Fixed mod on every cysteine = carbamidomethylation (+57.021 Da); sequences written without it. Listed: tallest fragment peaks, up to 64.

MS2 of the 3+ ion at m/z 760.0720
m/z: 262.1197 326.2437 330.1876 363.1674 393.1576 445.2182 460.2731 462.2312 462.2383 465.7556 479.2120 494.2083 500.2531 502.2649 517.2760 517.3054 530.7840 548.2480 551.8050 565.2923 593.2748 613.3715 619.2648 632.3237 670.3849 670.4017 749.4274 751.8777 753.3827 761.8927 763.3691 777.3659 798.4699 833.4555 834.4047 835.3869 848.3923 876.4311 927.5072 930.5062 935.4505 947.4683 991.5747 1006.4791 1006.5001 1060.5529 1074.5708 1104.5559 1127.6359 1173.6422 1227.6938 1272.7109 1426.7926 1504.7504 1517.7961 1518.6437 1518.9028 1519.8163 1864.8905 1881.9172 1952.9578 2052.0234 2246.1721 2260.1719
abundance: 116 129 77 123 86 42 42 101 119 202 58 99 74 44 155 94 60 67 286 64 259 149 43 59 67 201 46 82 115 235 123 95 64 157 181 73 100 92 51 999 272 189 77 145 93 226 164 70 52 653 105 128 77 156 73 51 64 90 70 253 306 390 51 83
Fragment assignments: 326.24 -> b3; 460.27 -> y4; 517.31 -> y5; 551.81 -> b11 2+; 632.32 -> y6; 670.40 -> b7-H2O; 763.37 -> y7; 834.40 -> y8; 935.45 -> y9; 1006.48 -> y10; 1173.64 -> b12; 1272.71 -> b13; 1426.79 -> b15-H2O; 1864.89 -> y19-NH3; 1881.92 -> y19; 1952.96 -> y20; 2052.02 -> y21
Rank 1: LLVAPGHSAQQAVATAMDGLAEK (very strong)
PTMs: none; Elemental formula: C98H164N28O32S; Cleavages seen: 12 of 22; Order taken from the database: P5-Q11, L20-K23

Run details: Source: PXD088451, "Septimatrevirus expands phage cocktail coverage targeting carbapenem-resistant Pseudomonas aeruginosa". enzyme=trypsin. Mass spectrometer: timsTOF HT.